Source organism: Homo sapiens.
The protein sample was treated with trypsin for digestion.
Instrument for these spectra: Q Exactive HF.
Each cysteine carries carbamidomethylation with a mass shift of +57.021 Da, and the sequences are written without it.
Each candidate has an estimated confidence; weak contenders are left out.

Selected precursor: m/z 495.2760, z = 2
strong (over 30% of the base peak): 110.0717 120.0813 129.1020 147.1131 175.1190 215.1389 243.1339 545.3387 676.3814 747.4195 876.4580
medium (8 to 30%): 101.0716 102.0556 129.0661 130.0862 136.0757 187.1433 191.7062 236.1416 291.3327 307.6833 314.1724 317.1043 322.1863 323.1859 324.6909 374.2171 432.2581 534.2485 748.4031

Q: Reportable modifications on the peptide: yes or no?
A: Negative.

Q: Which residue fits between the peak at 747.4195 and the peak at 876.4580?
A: A difference of 129.0385 is observed; it matches glutamate (E), residue mass 129.0426.

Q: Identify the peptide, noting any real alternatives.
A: LEAMLKER
Match confidence: 99%

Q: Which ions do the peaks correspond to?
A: 747.42 (y6), 215.14 (a2), 175.12 (y1), 243.13 (b2), 876.46 (y7), 545.34 (y4), 676.38 (y5), 432.26 (y3), 314.17 (b3), 102.06 (immonium E), 374.22 (y6 2+)

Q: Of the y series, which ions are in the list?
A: y1, y3, y4, y5, y6 and y7.